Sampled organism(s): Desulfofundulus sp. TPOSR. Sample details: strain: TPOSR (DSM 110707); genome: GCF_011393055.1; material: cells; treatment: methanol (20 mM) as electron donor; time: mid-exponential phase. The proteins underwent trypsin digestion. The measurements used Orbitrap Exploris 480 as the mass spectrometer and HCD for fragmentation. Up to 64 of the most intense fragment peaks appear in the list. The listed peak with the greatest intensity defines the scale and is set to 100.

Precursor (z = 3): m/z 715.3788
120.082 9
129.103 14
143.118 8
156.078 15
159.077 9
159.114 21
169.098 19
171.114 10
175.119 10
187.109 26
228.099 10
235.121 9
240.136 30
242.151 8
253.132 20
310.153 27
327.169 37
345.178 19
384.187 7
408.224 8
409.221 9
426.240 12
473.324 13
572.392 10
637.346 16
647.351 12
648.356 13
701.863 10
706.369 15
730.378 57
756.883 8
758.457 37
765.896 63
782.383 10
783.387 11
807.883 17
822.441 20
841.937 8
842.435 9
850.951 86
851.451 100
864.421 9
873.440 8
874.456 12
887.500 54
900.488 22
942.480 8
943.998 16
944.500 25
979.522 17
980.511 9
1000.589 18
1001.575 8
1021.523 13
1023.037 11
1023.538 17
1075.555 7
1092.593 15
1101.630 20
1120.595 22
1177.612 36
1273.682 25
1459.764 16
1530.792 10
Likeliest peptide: VSASVGLAGEGDTIEGEVAKVR
Certainty: good
Calculated mass: 2143.1121 Da
Matched intensity: 72%
Bond coverage: 17 of 21
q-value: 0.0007
From protein: Phosphomethylpyrimidine synthase (SAMN02745219_03344, A0A1M6M6L5)
Peak labels:
internal-GL-CO	143.118
internal-SA	159.077
a2	159.114
b2-H2O	169.098
internal-GL	171.114
y1	175.119
b2	187.109
b3-H2O	240.136
internal-GLA	242.151
b4-H2O	327.169
b4	345.178
b5-H2O	426.240
y4	473.324
y5	572.392
y12^2+	637.346
y13^2+	701.863
y14^2+	730.378
y15-H2O^2+	756.883
y7	758.457
y15^2+	765.896
y16^2+	822.441
y17-H2O^2+	841.937
y17-NH3^2+	842.435
y17^2+	850.951
y17^2+ iso1	851.451
y8	887.500
y18^2+	900.488
y19^2+	943.998
y19^2+ iso1	944.500
y20^2+	979.522
y9	1000.589
y21^2+	1023.037
y21^2+ iso1	1023.538
y10	1101.630
y12	1273.682
y14	1459.764
y15	1530.792